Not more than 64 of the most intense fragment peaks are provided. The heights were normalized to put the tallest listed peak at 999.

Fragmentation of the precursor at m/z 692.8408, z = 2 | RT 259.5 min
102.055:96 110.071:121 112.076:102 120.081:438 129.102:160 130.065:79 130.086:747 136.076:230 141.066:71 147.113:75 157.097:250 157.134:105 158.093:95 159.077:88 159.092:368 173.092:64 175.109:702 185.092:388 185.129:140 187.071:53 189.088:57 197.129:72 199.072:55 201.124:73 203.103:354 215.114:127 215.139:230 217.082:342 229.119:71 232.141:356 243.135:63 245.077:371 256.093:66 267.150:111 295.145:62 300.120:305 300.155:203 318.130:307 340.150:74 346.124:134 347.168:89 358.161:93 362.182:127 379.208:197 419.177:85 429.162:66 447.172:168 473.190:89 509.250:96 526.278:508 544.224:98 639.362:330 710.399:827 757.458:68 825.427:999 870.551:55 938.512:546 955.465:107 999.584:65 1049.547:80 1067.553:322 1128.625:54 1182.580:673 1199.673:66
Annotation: 232.141 (y2); 379.208 (y3); 526.278 (y4); 639.362 (y5); 710.399 (y6); 825.427 (y7); 938.512 (y8); 1067.553 (y9); 1182.580 (y10); 203.103 (b2); 318.130 (b3); 447.172 (b4); 158.093 (y1-NH3); 215.114 (y2-NH3); 362.182 (y3-NH3); 509.250 (y4-NH3); 1049.547 (y9-H2O); 185.092 (b2-H2O); 300.120 (b3-H2O); 429.162 (b4-H2O); 175.109 (a2); 419.177 (a4); 157.134 (internal-AI-CO); 159.077 (internal-DA-CO); 185.129 (internal-AI); 187.071 (internal-DA); 189.088 (internal-TD-CO); 199.072 (internal-TD-H2O); 201.124 (internal-LD-CO); 215.139 (internal-EL-CO); 217.082 (internal-TD); 229.119 (internal-LD); 243.135 (internal-EL); 245.077 (internal-DE); 267.150 (internal-FF-CO); 295.145 (internal-FF); 300.155 (internal-LDA); 340.150 (internal-DEL-H2O); 346.124 (internal-TDE); 358.161 (internal-DEL); 473.190 (internal-DELD); 102.055 (imm. E); 120.081 (imm. F)
Top candidate: TTDELDAIFFGR
Reliability: 0.99
Could also be: -
Mods: none
Calculated monoisotopic mass: 1383.6670 Da
Precursor mass error: +0.0 ppm
Share of listed intensity explained: 78%
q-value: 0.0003
Neutral mass: 1383.667 Da
Order not fixed by the main ion series: G11-R12

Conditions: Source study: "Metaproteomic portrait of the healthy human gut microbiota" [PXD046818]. Re-analysis of ten public label-free fecal metaproteomics datasets from healthy adults across several countries, aiming to define core and variable gut microbial functions and taxon contributions to metabolic pathways. Results are rank-based or averaged across datasets because preparation and analytical methods differ. Fecal samples from existing datasets; LC-MS/MS data-dependent label-free acquisition on Orbitrap instruments, no subcellular or offline peptide fractionation; preparation per original studies. Sample conditions: organism: human gut metagenome; material: feces; clinical group: healthy. Protein digestion was performed with trypsin. Fragment spectra were generated by HCD and measured on orbitrap.